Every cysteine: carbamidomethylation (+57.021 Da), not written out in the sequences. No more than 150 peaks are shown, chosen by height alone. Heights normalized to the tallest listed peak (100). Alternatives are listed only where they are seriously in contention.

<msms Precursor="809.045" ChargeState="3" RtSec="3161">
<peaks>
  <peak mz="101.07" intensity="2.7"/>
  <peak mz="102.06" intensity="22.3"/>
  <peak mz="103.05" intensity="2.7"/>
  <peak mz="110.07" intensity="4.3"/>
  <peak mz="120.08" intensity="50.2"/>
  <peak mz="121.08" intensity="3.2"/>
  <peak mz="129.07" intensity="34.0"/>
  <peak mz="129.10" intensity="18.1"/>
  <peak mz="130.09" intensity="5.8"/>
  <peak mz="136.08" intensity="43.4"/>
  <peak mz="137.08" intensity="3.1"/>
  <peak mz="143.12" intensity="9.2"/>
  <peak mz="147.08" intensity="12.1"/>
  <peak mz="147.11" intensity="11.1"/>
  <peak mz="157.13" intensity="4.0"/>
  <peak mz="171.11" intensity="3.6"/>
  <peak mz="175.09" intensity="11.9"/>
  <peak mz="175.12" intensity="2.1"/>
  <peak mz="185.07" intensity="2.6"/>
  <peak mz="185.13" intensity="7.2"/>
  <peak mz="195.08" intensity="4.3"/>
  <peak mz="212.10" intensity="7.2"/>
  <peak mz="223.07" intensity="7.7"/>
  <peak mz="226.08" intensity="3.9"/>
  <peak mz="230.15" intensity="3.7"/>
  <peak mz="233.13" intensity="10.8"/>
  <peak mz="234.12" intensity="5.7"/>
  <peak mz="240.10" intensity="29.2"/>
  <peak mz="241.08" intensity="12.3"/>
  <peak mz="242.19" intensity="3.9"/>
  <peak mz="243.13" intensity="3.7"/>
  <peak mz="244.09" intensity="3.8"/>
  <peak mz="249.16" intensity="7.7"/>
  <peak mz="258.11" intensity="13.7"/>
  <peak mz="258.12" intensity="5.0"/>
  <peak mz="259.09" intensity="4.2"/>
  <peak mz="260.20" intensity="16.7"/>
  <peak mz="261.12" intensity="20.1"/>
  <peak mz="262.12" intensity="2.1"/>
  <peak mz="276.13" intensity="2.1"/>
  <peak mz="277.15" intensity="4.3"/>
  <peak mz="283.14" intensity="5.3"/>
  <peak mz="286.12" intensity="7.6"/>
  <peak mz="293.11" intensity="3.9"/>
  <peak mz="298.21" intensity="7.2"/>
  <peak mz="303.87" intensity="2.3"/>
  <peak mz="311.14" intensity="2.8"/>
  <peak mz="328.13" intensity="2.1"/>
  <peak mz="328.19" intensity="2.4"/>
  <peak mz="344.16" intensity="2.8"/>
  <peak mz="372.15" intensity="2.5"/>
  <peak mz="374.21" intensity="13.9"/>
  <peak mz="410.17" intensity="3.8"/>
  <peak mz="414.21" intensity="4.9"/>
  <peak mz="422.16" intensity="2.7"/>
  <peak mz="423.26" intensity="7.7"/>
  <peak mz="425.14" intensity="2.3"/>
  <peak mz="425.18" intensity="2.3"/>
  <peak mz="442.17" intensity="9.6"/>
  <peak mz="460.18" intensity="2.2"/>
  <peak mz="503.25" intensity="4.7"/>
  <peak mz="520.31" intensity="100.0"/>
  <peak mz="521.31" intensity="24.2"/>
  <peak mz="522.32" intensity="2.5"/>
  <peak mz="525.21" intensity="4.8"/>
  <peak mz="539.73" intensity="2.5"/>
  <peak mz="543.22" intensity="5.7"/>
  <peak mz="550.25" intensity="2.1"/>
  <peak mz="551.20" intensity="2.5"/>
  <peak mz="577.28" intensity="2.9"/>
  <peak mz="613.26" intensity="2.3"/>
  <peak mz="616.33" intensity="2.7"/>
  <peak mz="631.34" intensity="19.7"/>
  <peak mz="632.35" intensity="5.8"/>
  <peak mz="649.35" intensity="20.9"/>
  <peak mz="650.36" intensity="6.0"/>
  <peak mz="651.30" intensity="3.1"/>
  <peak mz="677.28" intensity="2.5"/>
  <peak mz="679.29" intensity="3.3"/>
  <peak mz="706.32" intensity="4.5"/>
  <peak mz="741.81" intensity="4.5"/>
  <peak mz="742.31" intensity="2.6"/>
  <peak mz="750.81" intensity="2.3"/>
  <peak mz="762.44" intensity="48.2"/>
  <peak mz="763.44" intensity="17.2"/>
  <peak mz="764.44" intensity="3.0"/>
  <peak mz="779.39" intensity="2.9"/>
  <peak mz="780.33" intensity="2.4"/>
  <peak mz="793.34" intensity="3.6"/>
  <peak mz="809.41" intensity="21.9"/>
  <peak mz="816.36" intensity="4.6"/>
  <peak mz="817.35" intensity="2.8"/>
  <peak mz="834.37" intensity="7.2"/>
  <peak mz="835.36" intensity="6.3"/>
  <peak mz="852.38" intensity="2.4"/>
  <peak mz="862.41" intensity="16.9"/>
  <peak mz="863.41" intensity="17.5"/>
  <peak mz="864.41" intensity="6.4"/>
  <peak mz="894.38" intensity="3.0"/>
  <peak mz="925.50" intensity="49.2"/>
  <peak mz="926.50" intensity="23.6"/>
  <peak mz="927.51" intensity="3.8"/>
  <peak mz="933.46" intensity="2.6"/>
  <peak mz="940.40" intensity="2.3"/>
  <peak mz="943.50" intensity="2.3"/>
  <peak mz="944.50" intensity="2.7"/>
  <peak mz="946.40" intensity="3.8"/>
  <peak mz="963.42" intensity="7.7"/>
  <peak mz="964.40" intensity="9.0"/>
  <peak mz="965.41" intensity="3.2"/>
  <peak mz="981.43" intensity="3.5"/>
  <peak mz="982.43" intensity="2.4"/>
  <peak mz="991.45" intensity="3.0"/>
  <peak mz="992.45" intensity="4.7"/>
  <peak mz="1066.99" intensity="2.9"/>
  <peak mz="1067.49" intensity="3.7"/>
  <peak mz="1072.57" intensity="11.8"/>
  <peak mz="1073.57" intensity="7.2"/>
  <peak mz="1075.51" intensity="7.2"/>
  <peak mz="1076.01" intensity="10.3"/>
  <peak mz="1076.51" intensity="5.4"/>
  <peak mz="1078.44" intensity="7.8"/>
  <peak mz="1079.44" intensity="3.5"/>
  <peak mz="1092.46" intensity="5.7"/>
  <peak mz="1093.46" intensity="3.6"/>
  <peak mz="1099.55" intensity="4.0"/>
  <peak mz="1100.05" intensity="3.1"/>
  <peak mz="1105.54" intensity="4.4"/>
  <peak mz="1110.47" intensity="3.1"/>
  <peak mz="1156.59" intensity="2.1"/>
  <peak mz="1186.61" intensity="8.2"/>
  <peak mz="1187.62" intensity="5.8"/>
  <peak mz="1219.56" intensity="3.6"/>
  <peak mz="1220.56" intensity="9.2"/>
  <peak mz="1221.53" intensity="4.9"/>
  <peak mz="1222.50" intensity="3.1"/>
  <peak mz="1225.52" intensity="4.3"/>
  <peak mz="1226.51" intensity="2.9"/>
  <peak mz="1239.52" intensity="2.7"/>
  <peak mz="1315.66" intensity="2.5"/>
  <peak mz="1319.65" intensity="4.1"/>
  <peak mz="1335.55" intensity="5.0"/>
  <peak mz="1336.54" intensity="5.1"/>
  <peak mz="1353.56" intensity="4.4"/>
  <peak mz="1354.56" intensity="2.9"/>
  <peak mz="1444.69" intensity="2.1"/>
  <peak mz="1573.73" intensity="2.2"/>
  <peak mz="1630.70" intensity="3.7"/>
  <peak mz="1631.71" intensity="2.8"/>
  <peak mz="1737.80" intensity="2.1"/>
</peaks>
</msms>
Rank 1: EQW[+15.9949]TKYEEENFYLEPYLK
P(correct): 0.75
Lower-ranked matches: something unlisted, 0.25
Measured neutral mass: 2424.113 Da
Annotated peaks: [(520.31, "y4"), (120.08, "immonium F"), (925.50, "y7"), (762.44, "y6"), (136.08, "immonium Y"), (240.10, "b2-18"), (521.31, "y4 isotope"), (926.50, "y7 isotope"), (102.06, "a1"), (649.35, "y5"), (261.12, "PY internal"), (631.34, "y5-18"), (129.10, "y1-18"), (763.44, "y6 isotope"), (260.20, "y2"), (374.21, "PYL internal"), (258.11, "b2"), (241.08, "b2-17"), (1072.57, "y8"), (147.11, "y1"), (233.13, "PY-28 internal"), (1076.01, "y16-18^2 isotope"), (442.17, "b3-18"), (964.40, "b7-17"), (1186.61, "y9"), (249.16, "YL-28 internal"), (963.42, "b7-18"), (423.26, "y3"), (1073.57, "y8 isotope"), (834.37, "b6-18"), (1075.51, "y16-18^2"), (835.36, "b6-17"), (650.36, "y5 isotope"), (1187.62, "y9 isotope"), (130.09, "y1-17"), (632.35, "y5-18 isotope"), (234.12, "NF-28 internal"), (543.22, "b4-18"), (1092.46, "b8-18"), (1076.51, "y16-18^2 2nd isotope"), (283.14, "FY-28 internal"), (1336.54, "b10-18 isotope"), (1335.55, "b10-18"), (503.25, "YLEP internal"), (741.81, "b11-18^2"), (1353.56, "b10"), (277.15, "YL internal"), (259.09, "EE internal"), (226.08, "EN-18 internal"), (293.11, "YE internal"), (242.19, "y2-18"), (927.51, "y7 2nd isotope"), (244.09, "EN internal"), (243.13, "LE internal"), (230.15, "TK internal"), (1093.46, "b8-18 isotope"), (981.43, "b7"), (965.41, "b7-17 isotope"), (121.08, "immonium F isotope"), (137.08, "immonium Y isotope"), (1110.47, "b8"), (764.44, "y6 2nd isotope"), (1354.56, "b10 isotope"), (311.14, "FY internal"), (101.07, "immonium Q"), (422.16, "YEE internal"), (1239.52, "b9"), (742.31, "b11-18^2 isotope"), (522.32, "y4 2nd isotope"), (1315.66, "y10"), (551.20, "YEEE internal"), (677.28, "b10^2"), (852.38, "b6"), (982.43, "b7 isotope"), (750.81, "b11^2"), (425.18, "NFY internal"), (460.18, "b3"), (1573.73, "y12"), (550.25, "KYEE internal"), (1444.69, "y11"), (262.12, "NF internal")]

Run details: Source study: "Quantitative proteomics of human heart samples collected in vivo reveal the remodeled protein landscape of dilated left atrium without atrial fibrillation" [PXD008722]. The material is from Homo sapiens. Conditions of this sample: material: right atrium biopsy; clinical group: mitral valve regurgitation; fraction: 12. The peptides come from proteins digested with trypsin. Instrument: Q Exactive, HCD.